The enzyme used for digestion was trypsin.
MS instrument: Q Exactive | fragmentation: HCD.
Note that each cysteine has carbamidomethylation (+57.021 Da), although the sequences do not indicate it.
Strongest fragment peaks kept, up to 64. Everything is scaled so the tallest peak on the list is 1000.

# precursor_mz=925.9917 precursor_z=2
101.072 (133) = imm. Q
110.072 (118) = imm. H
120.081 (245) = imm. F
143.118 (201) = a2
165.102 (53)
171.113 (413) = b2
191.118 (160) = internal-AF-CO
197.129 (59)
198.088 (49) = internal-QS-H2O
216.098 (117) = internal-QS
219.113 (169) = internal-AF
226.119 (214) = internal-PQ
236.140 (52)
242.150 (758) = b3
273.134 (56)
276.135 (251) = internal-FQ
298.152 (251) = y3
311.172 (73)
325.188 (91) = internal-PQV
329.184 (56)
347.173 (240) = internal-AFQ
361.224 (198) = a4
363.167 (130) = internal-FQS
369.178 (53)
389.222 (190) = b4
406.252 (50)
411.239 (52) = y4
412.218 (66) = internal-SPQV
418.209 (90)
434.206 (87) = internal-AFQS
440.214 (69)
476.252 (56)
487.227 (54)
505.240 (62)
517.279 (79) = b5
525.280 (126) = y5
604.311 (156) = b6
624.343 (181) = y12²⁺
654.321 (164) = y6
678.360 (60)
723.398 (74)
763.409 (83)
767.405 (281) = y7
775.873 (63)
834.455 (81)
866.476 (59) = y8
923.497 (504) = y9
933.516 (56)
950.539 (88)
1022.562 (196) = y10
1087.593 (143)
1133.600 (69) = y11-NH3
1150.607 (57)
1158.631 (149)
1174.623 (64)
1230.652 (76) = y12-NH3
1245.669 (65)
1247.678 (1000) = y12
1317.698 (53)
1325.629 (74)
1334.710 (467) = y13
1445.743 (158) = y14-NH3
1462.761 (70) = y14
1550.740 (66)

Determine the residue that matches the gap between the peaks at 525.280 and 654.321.
Spacing 129.041 -> glutamate (E), residue mass 129.043.

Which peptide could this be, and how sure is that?
AVAFQSPQVGVLENLHAA
Assignment confidence: 0.99

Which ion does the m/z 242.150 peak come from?
The peak at m/z 242.150 comes from b3, that is, the first 3 residues (AVA), charge 1+.

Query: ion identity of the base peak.
Assignment for m/z 1247.678: y12, i.e. the last 12 residues (PQVGVLENLHAA), charge 1+.

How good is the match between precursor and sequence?
The error is +0.1 ppm, given a calculated m/z of 925.9916.

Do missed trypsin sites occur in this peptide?
The peptide contains none.